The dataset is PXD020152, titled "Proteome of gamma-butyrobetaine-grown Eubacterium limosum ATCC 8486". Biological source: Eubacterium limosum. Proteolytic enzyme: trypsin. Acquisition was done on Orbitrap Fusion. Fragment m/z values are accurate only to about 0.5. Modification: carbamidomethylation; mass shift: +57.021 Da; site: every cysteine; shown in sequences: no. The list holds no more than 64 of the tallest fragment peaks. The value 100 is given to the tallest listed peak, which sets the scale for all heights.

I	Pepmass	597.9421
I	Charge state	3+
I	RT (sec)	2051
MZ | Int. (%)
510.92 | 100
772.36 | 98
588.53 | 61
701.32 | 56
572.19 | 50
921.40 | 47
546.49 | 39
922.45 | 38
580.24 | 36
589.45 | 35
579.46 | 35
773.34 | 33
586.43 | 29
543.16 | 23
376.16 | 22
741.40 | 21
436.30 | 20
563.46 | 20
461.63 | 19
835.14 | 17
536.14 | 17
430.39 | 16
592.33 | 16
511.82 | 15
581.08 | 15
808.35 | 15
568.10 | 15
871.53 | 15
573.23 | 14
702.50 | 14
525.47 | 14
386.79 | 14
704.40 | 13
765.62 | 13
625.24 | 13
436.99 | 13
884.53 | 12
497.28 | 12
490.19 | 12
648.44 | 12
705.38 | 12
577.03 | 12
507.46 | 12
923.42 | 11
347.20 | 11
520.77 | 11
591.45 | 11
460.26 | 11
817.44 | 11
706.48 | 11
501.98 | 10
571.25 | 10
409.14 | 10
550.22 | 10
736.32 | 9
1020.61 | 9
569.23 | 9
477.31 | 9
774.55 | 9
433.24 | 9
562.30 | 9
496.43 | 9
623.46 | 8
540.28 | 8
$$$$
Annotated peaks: y(3)+ at 409.14, y(7)++ at 436.30, b(4)+ at 497.28, b(9)++ at 510.92, b(10)++ at 546.49, y(9)++ at 550.22, y(4)+ at 572.19, y(4)+ M+1 at 573.23, y(11)++ at 648.44, y(5)+ at 701.32, y(5)+ M+1 at 702.50, y(13)++ at 741.40, y(6)+ at 772.36, y(6)+ M+1 at 773.34, b(7)+ at 808.35, y(7)+ at 871.53, b(8)+ at 921.40, b(9)+ at 1020.61
Peptide call: FYDAVPDIVAEYM[Oxidation]DK (prob. 0.99)
Chemical formula: C82H118N16O27S
Error: -1.6 ppm
Explained intensity: 44%
Protein's organism: Eubacterium limosum
Precursor neutral mass: 1790.804 Da
Order not shown by the fragments: F1-Y2, D3-A4, V5-P6, M13-K15